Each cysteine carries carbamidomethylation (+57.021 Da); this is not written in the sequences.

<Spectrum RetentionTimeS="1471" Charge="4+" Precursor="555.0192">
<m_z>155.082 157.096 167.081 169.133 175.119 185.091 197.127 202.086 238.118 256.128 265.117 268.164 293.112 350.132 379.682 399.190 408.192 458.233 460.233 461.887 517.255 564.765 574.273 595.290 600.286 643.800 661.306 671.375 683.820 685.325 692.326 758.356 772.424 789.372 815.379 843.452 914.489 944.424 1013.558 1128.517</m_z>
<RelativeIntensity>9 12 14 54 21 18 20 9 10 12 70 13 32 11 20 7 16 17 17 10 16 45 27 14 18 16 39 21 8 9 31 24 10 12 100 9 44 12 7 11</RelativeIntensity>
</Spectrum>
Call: TTAATTSSLPSAPNQGHHGPER (high, 90%)
Modifications: none
Formula: C91H145N31O34
Error: -4.2 ppm
Share of listed intensity explained: 26%
Backbone bonds with an ion: 8 of 21
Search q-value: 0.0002
Protein's organism: Nitrospira moscoviensis
Measured neutral mass: 2216.048 Da
Order not fixed by the main ion series: T1-L9, P13-Q15, G16-H17, G19-E21
Fragment annotation: y(10) 2+ = 564.765, y(13) 2+ = 692.326, y(1) = 175.119, y(11) 2+ = 600.286, b(2)-H2O = 185.091, y(4) = 458.233, y(12) 2+ = 643.800, y(5) = 595.290, b(3)-H2O = 256.128, y(7) = 789.372, y(10) = 1128.517, y(13) 3+ = 461.887

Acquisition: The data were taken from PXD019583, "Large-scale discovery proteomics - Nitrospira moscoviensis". Origin (species): Nitrospira moscoviensis. Conditions of this sample: run type: fraction series; strain: M-1; genome: NZ_CP011801.1; material: cells; medium: NOB mineral salts medium with nitrite; setting: membrane bioreactor, steady state; extract: soluble protein fraction, high pH reversed-phase fractionated; fraction: high pH fraction 3. The protease here was trypsin. Instrument | Q Exactive.